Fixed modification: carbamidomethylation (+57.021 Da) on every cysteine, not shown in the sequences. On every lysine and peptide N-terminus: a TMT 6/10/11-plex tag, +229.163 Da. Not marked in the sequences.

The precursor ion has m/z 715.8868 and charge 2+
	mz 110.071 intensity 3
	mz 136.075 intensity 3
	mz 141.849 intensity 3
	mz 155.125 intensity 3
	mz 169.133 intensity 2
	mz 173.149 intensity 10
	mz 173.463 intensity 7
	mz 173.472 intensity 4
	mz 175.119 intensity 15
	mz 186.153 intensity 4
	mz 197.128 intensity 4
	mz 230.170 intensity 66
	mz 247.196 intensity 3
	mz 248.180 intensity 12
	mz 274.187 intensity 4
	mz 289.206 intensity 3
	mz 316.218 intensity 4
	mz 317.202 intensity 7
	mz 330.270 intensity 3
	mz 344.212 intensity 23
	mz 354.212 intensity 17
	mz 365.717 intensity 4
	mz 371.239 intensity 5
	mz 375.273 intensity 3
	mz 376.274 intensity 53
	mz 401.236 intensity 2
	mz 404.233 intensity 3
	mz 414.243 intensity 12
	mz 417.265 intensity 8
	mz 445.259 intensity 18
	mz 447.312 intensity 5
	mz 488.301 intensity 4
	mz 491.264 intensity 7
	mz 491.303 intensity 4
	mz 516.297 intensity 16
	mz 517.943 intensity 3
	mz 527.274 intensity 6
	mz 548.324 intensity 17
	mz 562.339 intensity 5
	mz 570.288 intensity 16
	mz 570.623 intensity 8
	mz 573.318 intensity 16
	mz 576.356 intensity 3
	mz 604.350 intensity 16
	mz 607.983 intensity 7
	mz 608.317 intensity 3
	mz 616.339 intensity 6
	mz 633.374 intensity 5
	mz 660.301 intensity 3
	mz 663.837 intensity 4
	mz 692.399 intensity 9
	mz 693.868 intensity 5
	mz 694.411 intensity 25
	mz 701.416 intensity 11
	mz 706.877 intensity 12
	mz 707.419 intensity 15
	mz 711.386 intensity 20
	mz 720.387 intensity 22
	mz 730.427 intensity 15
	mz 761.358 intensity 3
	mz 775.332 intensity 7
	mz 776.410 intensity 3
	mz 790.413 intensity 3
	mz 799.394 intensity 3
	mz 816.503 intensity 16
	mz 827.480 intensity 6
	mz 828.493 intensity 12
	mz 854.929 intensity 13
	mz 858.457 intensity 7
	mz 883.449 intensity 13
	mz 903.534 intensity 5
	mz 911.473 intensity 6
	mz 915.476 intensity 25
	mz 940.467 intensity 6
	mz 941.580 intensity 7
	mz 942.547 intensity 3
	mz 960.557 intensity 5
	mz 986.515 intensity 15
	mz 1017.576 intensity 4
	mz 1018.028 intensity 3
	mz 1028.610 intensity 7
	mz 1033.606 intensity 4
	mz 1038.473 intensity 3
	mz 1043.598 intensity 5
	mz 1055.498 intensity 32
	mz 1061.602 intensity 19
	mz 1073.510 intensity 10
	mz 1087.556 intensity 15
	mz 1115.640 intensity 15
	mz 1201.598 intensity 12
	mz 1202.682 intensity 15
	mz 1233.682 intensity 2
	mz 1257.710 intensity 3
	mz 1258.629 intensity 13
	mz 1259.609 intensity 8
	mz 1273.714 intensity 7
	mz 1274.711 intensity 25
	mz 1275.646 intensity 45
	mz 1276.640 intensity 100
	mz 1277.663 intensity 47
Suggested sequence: NTAGFYGDK [near certain, 99%]
Chemical formula: C59[13C]8H101N13[15N]2O19
Precursor mass error: -1.2 ppm
Matched intensity: 35%
Backbone bonds with an ion: 8 of 8
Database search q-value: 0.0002
Protein: Short chain dehydrogenase-like protein (CTHT_0014840, G0S1U4)
Taxon: Chaetomium thermophilum
Ion assignments: 376.274 (y1) | 491.303 (y2) | 548.324 (y3) | 711.386 (y4) | 858.457 (y5) | 915.476 (y6) | 986.515 (y7) | 1087.556 (y8) | 344.212 (b1) | 445.259 (b2) | 516.297 (b3) | 573.318 (b4) | 720.387 (b5) | 883.449 (b6) | 940.467 (b7) | 1055.498 (b8) | 1038.473 (b8-NH3) | 316.218 (a1) | 417.265 (a2) | 488.301 (a3) | 706.877 (precursor-H2O++) | 136.075 (Imm-Y) | 230.170 (whole tag)

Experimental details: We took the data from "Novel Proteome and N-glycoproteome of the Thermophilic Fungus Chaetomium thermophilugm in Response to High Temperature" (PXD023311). This one is from Thermochaetoides thermophila. Protein cleavage by trypsin. Mass spectrometer: Q Exactive Plus. Fragmentation method: HCD.